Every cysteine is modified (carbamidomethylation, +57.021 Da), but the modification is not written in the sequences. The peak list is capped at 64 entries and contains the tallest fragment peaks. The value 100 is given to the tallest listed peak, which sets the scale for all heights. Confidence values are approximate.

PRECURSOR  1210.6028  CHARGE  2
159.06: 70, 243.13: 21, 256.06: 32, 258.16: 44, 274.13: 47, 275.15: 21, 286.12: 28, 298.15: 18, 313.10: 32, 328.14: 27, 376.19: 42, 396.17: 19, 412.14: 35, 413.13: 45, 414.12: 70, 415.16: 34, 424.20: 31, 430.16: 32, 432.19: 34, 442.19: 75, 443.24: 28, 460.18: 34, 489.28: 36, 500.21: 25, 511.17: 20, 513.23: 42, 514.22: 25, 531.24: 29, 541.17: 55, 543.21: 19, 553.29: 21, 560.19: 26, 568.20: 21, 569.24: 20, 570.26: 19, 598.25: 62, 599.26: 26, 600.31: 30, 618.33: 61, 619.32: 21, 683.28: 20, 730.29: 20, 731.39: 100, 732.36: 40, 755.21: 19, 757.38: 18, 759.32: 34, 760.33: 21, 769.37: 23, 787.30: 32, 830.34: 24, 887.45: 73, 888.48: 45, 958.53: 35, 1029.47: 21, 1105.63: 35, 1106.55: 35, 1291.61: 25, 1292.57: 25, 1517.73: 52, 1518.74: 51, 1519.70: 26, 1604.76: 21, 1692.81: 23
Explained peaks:
* 275.15 = y2 +QK
* 376.19 = y3 +T
* 489.28 = y4 +L
* 618.33 = y5 +E
* 731.39 = y6 +L
* 830.34 = y7 +V
* 887.45 = y8 +G
* 958.53 = y9 +A
* 1105.63 = y10 +F
* 1291.61 = y12 +GE
* 1517.73 = y14 +PE
* 759.32 = y14++
* 1604.76 = y15 +S
* 274.13 = b3 +EGS
* 460.18 = b4 +W
* 258.16 = y2-NH3
* 600.31 = y5-H2O
* 256.06 = b3-H2O
* 442.19 = b4-H2O
* 541.17 = b5-H2O
* 598.25 = b6-H2O
* 432.19 = a4
* 531.24 = a5
* 443.24 = b4-H2O isotope
* 599.26 = b6-H2O isotope
* 619.32 = y5 isotope
* 732.36 = y6 isotope
* 888.48 = y8 isotope
* 1292.57 = y12 isotope
* 1518.74 = y14 isotope
Peptide: EGSWVGLSSPEGEFAGVLELTQK
Match confidence: 99%
Modified residues: none
Molecular formula: C108H166N26O37
Precursor error: +0.1 ppm
Intensity explained: 57%
Organism: Trichodesmium erythraeum
Residues whose order the peaks leave open: E1-S3, V5-S8, P10-E11, G12-E13, Q22-K23

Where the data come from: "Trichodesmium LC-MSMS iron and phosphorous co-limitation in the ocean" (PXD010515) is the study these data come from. Sample species: Trichodesmium erythraeum IMS101. Conditions of this sample: strain: IMS101. The proteins had been digested by trypsin. The instrument was Orbitrap Fusion. Fragments were measured at unit resolution, so match them within 0.5 m/z.